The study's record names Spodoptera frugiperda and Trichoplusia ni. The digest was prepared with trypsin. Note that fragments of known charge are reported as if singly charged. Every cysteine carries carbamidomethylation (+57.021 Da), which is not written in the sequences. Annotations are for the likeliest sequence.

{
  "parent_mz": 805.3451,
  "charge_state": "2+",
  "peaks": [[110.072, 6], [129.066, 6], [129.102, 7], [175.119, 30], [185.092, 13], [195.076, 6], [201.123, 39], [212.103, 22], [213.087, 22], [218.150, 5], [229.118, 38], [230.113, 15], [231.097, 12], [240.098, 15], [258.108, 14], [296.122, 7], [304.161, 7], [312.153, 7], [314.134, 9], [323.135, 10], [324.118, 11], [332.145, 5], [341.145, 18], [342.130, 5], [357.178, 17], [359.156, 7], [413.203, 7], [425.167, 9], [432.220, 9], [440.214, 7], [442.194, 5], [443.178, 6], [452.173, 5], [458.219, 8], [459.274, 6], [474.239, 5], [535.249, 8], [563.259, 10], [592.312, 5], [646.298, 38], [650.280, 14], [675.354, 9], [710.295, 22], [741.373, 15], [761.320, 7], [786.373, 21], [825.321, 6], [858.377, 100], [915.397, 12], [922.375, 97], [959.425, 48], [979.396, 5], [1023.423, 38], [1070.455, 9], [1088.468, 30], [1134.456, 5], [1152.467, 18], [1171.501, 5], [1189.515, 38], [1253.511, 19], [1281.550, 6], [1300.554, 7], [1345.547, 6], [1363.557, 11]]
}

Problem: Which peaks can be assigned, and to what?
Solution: 175.119 [y1], 304.161 [y2], 432.220 [y3], 563.259 [y4], 710.295 [y5], 825.321 [y6], 922.375 [y7], 1023.423 [y8], 1152.467 [y9], 1253.511 [y10], 229.118 [b2], 357.178 [b3], 458.219 [b4], 646.298 [y5-64], 761.320 [y6-64], 858.377 [y7-64], 959.425 [y8-64], 1088.468 [y9-64], 1134.456 [y9-18], 1189.515 [y10-64], 1363.557 [y11-18], 440.214 [b4-18], 201.123 [a2], 296.122 [TPD-18 internal], 314.134 [TPD internal], 332.145 [TET internal], 341.145 [EQT-18 internal], 359.156 [EQT internal], 443.178 [ETPD internal]

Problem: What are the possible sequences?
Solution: VEQTETPDM[+15.9949]MQER, 0.90; VEQTETPDMM[+15.9949]QER, 0.05